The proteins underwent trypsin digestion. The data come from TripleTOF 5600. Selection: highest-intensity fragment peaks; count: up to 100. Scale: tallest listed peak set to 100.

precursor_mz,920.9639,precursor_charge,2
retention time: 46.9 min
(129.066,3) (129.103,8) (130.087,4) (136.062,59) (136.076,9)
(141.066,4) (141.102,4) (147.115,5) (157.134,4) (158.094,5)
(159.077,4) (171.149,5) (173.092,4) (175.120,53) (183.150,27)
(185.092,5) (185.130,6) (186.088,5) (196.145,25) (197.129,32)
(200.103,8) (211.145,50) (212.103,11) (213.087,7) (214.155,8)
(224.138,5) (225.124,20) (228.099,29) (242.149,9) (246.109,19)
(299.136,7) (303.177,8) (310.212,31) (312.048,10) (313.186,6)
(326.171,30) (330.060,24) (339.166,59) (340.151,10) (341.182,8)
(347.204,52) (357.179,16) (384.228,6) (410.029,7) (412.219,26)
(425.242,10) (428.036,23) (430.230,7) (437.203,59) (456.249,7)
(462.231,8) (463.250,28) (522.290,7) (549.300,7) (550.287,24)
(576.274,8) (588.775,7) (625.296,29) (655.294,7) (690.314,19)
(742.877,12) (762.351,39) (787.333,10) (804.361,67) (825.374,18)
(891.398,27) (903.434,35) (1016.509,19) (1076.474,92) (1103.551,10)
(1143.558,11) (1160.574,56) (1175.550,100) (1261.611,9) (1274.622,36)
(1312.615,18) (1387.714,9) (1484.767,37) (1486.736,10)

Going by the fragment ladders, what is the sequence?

The precursor at m/z 920.9639, charge 2+, has a neutral mass of 1839.913 Da.

Reading from the C-terminal end, the y series starts at water plus a proton (19.018):
y1 175.120: +156.102 = R
y3 347.204: +172.084 = a gap consistent with A + T
y4 462.231: +115.027 = D
y5 625.296: +163.065 = Y
y6 762.351: +137.055 = H
y7 891.398: +129.047 = E
y9 1076.474: +185.076 = a gap consistent with A + N, or G + Q
y10 1175.550: +99.076 = V
y11 1274.622: +99.072 = V
y12 1387.714: +113.092 = L/I
y13 1484.767: +97.053 = P
End of the y ladder to MH+: 356.15 = a gap that this step does not resolve

b series, N-terminal residue first, counted from a proton (1.007):
b2 242.149: +241.142 = a gap consistent with L/I + Q
b3 357.179: +115.030 = D

What the steps support is [241.142]DPLVV[185.076]EHYD[172.084]R; they leave the rest open. I and L are not distinguished.

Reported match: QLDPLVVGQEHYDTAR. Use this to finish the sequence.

QL accounts for the 241.142 gap (calc. 241.143).
GQ accounts for the 185.076 gap (calc. 185.080).
TA accounts for the 172.084 gap (calc. 172.085).
Its calculated mass is 1839.912 Da, and the precursor gives 1839.913.

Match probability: 99%
Fragment ions:
- 1175.55: y10
- 1076.47: y9
- 339.17: b3-H2O
- 437.20: b4-NH3
- 175.12: y1
- 347.20: y3
- 211.15: internal PL
- 762.35: y6
- 1484.77: y13
- 1274.62: y11
- 310.21: internal PLV
- 326.17: internal LDP
- 625.30: y5
- 891.40: y7
- 183.15: internal PL-CO
- 550.29: b5-NH3
- 225.12: b2-NH3
- 357.18: b3
- 742.88: y13²⁺
- 340.15: b3-NH3
- 425.24: internal DPLV
- 242.15: b2
- 136.08: immonium Y
- 1387.71: y12
- 462.23: y4
- 214.16: a2
- 549.30: b5-H2O
- 213.09: internal DP
- 384.23: internal VVGQ
- 185.09: internal DP-CO
- 186.09: internal GQ
- 224.14: b2-H2O
- 158.09: y1-NH3
- 173.09: internal TA